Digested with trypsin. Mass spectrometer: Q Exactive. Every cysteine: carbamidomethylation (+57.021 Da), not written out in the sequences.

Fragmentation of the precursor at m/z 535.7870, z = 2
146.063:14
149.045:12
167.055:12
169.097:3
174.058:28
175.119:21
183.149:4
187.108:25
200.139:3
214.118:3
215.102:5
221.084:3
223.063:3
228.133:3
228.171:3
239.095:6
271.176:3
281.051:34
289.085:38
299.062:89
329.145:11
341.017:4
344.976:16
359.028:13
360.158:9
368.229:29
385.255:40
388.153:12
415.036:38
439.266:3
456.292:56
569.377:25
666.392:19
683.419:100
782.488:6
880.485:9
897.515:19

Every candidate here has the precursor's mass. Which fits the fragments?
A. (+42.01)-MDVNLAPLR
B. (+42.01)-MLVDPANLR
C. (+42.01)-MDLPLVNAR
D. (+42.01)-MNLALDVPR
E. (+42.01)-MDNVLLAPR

A, (+42.01)-MDVNLAPLR.

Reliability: secure
Fragment matches: 146.063 = a1 | 169.097 = int(AP) | 174.058 = b1 | 175.119 = y1 | 187.108 = int(DV-CO) | 200.139 = int(NL-CO) | 214.118 = int(VN) | 215.102 = int(DV) | 228.133 = int(NL) | 271.176 = y2-NH3 | 289.085 = b2 | 329.145 = int(DVN) | 360.158 = a3 | 368.229 = y3-NH3 | 385.255 = y3 | 388.153 = b3 | 439.266 = y4-NH3 | 456.292 = y4 | 569.377 = y5 | 666.392 = y6-NH3 | 683.419 = y6 | 782.488 = y7 | 880.485 = y8-NH3 | 897.515 = y8